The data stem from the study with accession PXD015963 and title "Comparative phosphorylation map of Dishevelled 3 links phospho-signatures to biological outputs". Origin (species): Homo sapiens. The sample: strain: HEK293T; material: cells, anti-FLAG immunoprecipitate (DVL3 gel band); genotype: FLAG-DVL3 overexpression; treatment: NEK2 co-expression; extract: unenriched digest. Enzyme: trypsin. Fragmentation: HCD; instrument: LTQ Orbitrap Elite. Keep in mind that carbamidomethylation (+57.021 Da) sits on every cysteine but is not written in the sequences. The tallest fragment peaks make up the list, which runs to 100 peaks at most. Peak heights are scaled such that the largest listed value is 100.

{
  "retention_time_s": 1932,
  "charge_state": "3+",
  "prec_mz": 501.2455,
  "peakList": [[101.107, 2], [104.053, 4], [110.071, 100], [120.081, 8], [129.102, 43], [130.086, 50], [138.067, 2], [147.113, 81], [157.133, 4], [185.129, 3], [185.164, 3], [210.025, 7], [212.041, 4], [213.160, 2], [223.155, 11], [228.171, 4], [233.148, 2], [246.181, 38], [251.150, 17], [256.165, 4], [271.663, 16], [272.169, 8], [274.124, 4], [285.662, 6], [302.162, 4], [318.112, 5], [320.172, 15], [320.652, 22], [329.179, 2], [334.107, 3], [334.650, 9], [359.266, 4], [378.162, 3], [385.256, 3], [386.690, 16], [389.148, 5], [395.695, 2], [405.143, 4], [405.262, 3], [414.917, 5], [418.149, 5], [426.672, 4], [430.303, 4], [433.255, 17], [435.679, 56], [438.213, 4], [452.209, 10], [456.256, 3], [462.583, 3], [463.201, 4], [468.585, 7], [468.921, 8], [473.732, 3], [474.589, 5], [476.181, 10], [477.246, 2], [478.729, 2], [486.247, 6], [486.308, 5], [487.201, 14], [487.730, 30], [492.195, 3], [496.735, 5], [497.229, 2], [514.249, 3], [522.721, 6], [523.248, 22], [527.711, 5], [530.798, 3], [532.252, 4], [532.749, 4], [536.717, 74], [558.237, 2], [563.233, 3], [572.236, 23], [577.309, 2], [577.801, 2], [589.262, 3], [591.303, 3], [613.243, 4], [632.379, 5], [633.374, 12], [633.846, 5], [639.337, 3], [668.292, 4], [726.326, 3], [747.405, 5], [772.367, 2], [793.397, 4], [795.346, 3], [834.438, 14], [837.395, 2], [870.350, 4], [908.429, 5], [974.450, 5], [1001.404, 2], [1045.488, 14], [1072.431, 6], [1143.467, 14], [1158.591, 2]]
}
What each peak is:
147.11 y1
246.18 y2
359.27 y3
430.30 y4
632.38 y6
747.41 y7
834.44 y8
251.15 b2
418.15 b3
668.29 b5
334.65 b5²⁺
378.16 b6²⁺
870.35 b7
435.68 b7²⁺
1072.43 b9
536.72 b9²⁺
1143.47 b10
572.24 b10²⁺
129.10 y1-H2O
130.09 y1-NH3
228.17 y2-H2O
477.25 y9-H2O²⁺
577.31 y11-H3PO4²⁺
633.85 y12-H3PO4²⁺
320.17 b3-H3PO4
433.26 b4-H3PO4
285.66 b5-H3PO4²⁺
329.18 b6-H3PO4²⁺
772.37 b7-H3PO4
386.69 b7-H3PO4²⁺
426.67 b7-H2O²⁺
452.21 b8-H3PO4²⁺
492.20 b8-H2O²⁺
974.45 b9-H3PO4
487.73 b9-H3PO4²⁺
527.71 b9-H2O²⁺
1045.49 b10-H3PO4
523.25 b10-H3PO4²⁺
563.23 b10-H2O²⁺
223.16 a2
468.59 prec-H3PO4³⁺
157.13 int(AI-CO)
185.13 int(AI)
185.16 int(IV-CO)
213.16 int(IV)
256.17 int(AAI)
274.12 int(MAA)
318.11 int(DMA)
334.11 int(SDM)
389.15 int(DMAA)
405.14 int(SDMA)
101.11 imm K
104.05 imm M
110.07 imm H
468.92 prec-H3PO4³⁺ isotope
Best hit: HLS[Phospho]IHSDMAAIVK (99%)
Precursor mass error: -0.9 ppm
Bond coverage: 9 of 12
Protein: Segment polarity protein dishevelled homolog DVL-3 (DVL3, Q92997)
Protein positions: 405-417
Measured neutral mass: 1500.715 Da